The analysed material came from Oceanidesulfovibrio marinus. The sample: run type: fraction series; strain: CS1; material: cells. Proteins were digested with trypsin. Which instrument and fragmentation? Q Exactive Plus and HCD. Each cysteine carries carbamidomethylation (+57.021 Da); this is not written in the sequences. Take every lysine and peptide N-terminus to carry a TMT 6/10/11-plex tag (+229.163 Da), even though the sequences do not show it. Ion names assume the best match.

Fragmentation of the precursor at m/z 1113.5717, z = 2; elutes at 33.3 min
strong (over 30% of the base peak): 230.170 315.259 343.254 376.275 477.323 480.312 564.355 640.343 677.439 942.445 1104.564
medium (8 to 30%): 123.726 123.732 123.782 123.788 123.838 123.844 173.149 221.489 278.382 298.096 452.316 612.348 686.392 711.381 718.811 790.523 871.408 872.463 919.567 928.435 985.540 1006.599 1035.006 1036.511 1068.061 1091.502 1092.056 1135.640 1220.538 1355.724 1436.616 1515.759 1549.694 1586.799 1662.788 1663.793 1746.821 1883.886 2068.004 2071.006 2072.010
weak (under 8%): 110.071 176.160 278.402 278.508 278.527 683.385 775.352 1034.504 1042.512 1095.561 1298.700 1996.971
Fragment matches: y1 (376.28), y2 (477.32), y3 (564.36), y4 (677.44), y5 (790.52), y6 (919.57), y7 (1006.60), y8 (1135.64), y9 (1298.70), y10 (1355.72), y11 (1515.76), y12 (1586.80), y13 (1746.82), y14 (1883.89), y14²⁺ (942.45), b1 (343.25), b2 (480.31), b3 (640.34), b4 (711.38), b5 (871.41), b6 (928.44), b7 (1091.50), b8 (1220.54), b10 (1436.62), b10²⁺ (718.81), b11 (1549.69), b11²⁺ (775.35), b12 (1662.79), a1 (315.26), a2 (452.32), a3 (612.35), a4 (683.39), prec-H2O²⁺ (1104.56), int. HC (298.10), immonium H (110.07), whole tag (230.17), b12 M+1 (1663.79)
Plausible peptides: {"IHCACGYESELLSTK": 0.99}
Modified residues: only the fixed ones; Formula: C90[13C]8H158N22[15N]2O30S2; Calculated monoisotopic mass: 2225.1226 Da; Precursor error: +2.8 ppm; Intensity explained: 74%; Bonds covered: 14 of 14; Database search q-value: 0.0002; Protein match: Large ribosomal subunit protein bL31 (rpmE, A0A6P1ZBY8); Residues: 14-28; Neutral mass: 2225.129 Da; Order not shown by the fragments: none